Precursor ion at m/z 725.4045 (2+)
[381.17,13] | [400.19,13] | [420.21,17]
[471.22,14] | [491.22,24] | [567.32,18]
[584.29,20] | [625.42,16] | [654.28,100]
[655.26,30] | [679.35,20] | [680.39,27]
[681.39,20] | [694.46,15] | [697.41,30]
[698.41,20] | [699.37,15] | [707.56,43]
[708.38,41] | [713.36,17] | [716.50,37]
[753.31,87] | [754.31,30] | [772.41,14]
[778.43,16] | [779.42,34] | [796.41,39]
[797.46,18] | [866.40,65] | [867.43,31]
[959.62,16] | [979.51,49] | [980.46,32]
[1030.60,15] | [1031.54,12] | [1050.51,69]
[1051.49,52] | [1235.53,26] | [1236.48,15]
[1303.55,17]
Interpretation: TANIALLVYADGTK [0.90]
Theoretical neutral mass: 1448.7875 Da
Precursor mass error: +4.8 ppm
Explained intensity: 78%
Bond coverage: 8 of 13
Residues whose order the peaks leave open: T1-I4, D11-T13
Ion assignments: 420.21 -> y4, 491.22 -> y5, 654.28 -> y6, 753.31 -> y7, 866.40 -> y8, 979.51 -> y9, 1050.51 -> y10, 400.19 -> b4, 471.22 -> b5, 584.29 -> b6, 697.41 -> b7, 796.41 -> b8, 959.62 -> b9, 1030.60 -> b10, 1303.55 -> b13, 567.32 -> b6-NH3, 679.35 -> b7-H2O, 680.39 -> b7-NH3, 778.43 -> b8-H2O, 779.42 -> b8-NH3, 716.50 -> prec-H2O²⁺, 655.26 -> y6 M+1, 754.31 -> y7 M+1, 797.46 -> b8 M+1, 867.43 -> y8 M+1, 980.46 -> y9 M+1, 1031.54 -> b10 M+1, 1051.49 -> y10 M+1

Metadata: Protein cleavage by trypsin. Instrument: LTQ Orbitrap Velos (fragmentation by CID). MS2 resolution: low (0.5 m/z tolerance).